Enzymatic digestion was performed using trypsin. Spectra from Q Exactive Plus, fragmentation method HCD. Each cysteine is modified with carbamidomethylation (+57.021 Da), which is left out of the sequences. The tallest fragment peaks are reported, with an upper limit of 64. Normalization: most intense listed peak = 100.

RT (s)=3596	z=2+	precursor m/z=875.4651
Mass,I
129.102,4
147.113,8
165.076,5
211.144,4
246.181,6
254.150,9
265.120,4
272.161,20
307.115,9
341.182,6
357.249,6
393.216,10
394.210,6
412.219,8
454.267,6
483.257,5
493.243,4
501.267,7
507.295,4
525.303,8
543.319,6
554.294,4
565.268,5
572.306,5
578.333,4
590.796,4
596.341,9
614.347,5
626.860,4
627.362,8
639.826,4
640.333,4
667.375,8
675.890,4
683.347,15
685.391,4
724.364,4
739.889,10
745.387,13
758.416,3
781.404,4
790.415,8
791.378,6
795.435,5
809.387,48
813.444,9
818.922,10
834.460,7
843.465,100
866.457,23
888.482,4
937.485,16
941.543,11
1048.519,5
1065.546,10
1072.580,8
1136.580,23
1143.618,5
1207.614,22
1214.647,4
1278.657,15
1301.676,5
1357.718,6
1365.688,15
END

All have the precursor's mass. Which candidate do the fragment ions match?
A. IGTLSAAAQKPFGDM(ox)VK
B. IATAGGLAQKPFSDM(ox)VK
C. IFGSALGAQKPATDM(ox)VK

Best fit: A

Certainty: 99%
Identified fragments:
- y1, 147.113
- y2, 246.181
- y3, 393.216
- y5, 565.268
- y7, 809.387
- y8, 937.485
- y9, 1065.546
- y10, 1136.580
- y11, 1207.614
- y12, 1278.657
- y12 2+, 639.826
- y13, 1365.688
- y13 2+, 683.347
- y14 2+, 739.889
- y15 2+, 790.415
- y16 2+, 818.922
- b3, 272.161
- b6, 543.319
- b7, 614.347
- b8, 685.391
- b9, 813.444
- b10, 941.543
- b14, 1357.718
- y1-H2O, 129.102
- y5-CH4SO, 501.267
- y7-CH4SO, 745.387
- y7-H2O, 791.378
- y9-NH3, 1048.519
- y10-CH4SO, 1072.580
- y11-CH4SO, 1143.618
- y12-CH4SO, 1214.647
- y15-CH4SO 2+, 758.416
- y15-H2O 2+, 781.404
- b3-H2O, 254.150
- b5-H2O, 454.267
- b6-H2O, 525.303
- b7-H2O, 596.341
- b8-H2O, 667.375
- b9-H2O, 795.435
- prec-CH4SO 2+, 843.465
- prec-H2O 2+, 866.457
- y12 2+ isotope, 640.333